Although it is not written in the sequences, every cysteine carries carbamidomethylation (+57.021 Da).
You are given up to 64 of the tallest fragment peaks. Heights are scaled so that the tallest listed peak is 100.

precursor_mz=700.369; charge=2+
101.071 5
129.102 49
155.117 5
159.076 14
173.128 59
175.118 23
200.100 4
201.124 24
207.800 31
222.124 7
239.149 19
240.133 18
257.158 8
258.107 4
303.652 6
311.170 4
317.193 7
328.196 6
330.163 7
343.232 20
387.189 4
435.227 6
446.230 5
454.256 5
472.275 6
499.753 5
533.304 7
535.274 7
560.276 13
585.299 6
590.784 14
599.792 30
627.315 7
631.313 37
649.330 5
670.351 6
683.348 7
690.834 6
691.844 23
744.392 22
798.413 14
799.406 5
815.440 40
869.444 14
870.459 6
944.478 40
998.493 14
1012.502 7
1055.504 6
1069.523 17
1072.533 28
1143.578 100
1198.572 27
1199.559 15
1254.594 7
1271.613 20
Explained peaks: 175.118 [y1], 317.193 [y3], 446.230 [y4], 560.276 [y5], 631.313 [y6], 744.392 [y7], 815.440 [y8], 944.478 [y9], 1072.533 [y10], 1143.578 [y11], 1271.613 [y12], 257.158 [b2], 328.196 [b3], 585.299 [b5], 798.413 [y8-NH3], 1055.504 [y10-NH3], 1254.594 [y12-NH3], 627.315 [y12-H2O++], 239.149 [b2-H2O], 240.133 [b2-NH3], 311.170 [b3-NH3], 691.844 [prec-NH3++], 200.100 [QA internal], 258.107 [QE internal], 101.071 [imm(Q)]
Best match: KQAQEAIANEAAR - confident
Chemical formula: C57H98N20O21
Theoretical neutral mass: 1398.7215 Da
Explained intensity: 52%
Protein match: Small ribosomal subunit protein uS2 (rpsB, A0A9R0NTT9)
Position in protein: 74-86
Taxon: Amycolatopsis mediterranei
Precursor neutral mass: 1398.723 Da

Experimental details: Species of origin: Amycolatopsis mediterranei S699. Recorded for this sample: material: cells. The protease used was trypsin. Data acquired on Q Exactive.